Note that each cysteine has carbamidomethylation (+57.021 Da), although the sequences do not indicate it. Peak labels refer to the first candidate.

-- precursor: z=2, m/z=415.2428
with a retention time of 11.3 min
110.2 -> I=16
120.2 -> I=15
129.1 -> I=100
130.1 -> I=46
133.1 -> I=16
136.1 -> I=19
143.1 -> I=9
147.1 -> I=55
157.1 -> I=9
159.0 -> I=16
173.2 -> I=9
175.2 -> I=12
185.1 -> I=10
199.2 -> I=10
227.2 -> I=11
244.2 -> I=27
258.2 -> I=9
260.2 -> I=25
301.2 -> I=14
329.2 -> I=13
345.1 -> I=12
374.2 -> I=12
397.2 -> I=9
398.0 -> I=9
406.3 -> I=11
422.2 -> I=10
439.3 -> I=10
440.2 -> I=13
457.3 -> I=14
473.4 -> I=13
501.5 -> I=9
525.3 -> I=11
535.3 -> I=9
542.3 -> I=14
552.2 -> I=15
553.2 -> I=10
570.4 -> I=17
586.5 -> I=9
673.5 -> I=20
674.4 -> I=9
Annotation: 147.1 y1 +K, 260.2 y2 +L, 501.5 y4 +QI, 673.5 y6 +GD, 157.1 b1 +[Formyl]-K, 329.2 b3 +GD, 457.3 b4 +Q, 570.4 b5 +I, 439.3 b4-H2O, 440.2 b4-NH3, 552.2 b5-H2O, 129.1 a1, 301.2 a3, 406.3 parent-H2O²⁺, 674.4 y6 iso1
Peptide call: [Formyl]-KGDQILK [0.90]
Formula: C36H64N10O12 | Calculated monoisotopic mass: 828.4705 Da | Mass error: +0.6 ppm | Intensity explained: 49% | Protein: Titin (TTN, Q8WZ42) | Residues whose order the peaks leave open: G2-D3

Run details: Material from Homo sapiens was analysed. Conditions of this sample: material: skeletal muscle biopsy; clinical group: healthy (no neuromuscular disorder); extract: whole tissue protein lysate, tryptic digest. Proteins were subjected to digestion with trypsin. Which instrument and fragmentation? Orbitrap Fusion Lumos and HCD. Expect fragment mass errors of up to 0.5 m/z.